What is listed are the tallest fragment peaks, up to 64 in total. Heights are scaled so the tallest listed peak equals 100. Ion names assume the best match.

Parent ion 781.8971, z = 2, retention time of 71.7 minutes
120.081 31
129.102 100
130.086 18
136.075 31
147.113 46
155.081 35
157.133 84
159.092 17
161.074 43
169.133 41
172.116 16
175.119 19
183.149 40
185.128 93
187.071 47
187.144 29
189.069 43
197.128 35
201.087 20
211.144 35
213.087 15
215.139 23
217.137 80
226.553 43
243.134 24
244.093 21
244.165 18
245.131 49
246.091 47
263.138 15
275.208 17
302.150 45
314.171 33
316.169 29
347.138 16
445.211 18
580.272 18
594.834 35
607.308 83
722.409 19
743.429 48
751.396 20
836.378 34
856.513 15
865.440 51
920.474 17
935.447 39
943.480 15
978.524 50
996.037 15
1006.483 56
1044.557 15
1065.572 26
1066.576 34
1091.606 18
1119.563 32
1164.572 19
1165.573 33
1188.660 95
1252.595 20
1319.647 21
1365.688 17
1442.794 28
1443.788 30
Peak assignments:
- 129.10: y1-H2O
- 130.09: y1-NH3
- 136.08: immonium Y
- 147.11: y1
- 161.07: a2
- 189.07: b2
- 246.09: b3
- 594.83: y10++
- 751.40: y6
- 865.44: y7
- 978.52: y8
- 1091.61: y9
- 1188.66: y10
Candidate sequences:
- GMGEPLLNYNEVVK (0.99)
Elemental formula: C69H111N17O22S
Calculated mass: 1561.7810 Da
Precursor mass error: -0.9 ppm
Cleavages seen: 8 of 13
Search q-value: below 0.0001
Taxon: Fervidobacterium pennivorans
Peptide ends: one end was not made by the enzyme
Residues the ladder does not order: G1-M2, Y9-V13

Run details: The sample analysed here came from Fervidobacterium pennivorans DSM 9078. Conditions of this sample: strain: DSM 9078; genome: CP003260. Digestion: trypsin. Instrument used: Orbitrap Exploris 480.